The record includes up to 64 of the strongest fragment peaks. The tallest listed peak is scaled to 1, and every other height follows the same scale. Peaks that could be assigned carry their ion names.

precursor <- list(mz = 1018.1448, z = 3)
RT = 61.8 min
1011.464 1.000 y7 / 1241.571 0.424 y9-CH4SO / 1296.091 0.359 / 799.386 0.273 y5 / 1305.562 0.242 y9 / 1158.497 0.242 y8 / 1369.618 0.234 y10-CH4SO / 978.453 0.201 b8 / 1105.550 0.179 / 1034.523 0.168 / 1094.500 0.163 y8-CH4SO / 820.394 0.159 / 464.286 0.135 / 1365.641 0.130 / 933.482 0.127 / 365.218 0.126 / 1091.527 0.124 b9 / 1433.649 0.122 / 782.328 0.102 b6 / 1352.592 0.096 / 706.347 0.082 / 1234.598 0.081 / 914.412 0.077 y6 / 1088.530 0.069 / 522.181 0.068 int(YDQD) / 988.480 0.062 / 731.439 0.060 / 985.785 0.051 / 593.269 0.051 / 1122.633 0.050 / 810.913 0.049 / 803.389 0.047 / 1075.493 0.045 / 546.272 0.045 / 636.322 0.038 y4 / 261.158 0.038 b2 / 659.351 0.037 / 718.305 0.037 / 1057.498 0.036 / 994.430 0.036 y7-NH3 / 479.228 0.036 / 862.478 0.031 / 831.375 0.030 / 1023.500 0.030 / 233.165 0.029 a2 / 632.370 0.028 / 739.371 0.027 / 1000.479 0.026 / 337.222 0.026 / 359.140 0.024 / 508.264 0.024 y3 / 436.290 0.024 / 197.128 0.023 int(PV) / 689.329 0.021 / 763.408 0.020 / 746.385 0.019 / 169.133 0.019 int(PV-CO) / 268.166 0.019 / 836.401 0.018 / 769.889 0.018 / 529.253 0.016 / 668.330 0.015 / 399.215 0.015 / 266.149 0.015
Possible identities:
  FIYDQDPVIASVGDVQFM[Oxidation]PDYQWFR [near certain]
Mods: oxidation on M18 | Theoretical neutral mass: 3051.4113 Da | Precursor error: +0.4 ppm | Intensity explained: 54% | Cleavages seen: 11 of 24 | From protein: mitochondrial processing peptidase (PPAR00522_LOCUS13793, A0A7S0V6E6) | Protein positions: 462-486

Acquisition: Taxonomy: Polytomella sp. SAG 198.80. Experimental condition: strain: SAG 198.80; material: cells; medium: HBP medium with butyrate (1 gC/L); time: exponential growth phase. The digesting enzyme was trypsin. Instrument of acquisition: Q Exactive HF.